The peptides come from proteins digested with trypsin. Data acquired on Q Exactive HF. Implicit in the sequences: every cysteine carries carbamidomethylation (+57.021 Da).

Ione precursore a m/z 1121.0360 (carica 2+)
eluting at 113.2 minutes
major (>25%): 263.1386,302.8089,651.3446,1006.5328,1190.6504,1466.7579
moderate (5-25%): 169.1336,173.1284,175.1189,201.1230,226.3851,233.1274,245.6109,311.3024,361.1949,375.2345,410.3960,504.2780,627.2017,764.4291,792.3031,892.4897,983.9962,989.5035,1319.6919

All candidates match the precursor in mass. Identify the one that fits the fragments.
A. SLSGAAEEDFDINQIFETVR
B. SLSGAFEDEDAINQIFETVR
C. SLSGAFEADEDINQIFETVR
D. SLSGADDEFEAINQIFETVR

Answer: D, SLSGADDEFEAINQIFETVR.

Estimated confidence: 99%
Matched peaks:
173.1284  a2
175.1189  y1
201.1230  b2
375.2345  y3
504.2780  y4
651.3446  y5
764.4291  y6
892.4897  y7
989.5035  y8-NH3
1006.5328  y8
1190.6504  y10
1319.6919  y11
1466.7579  y12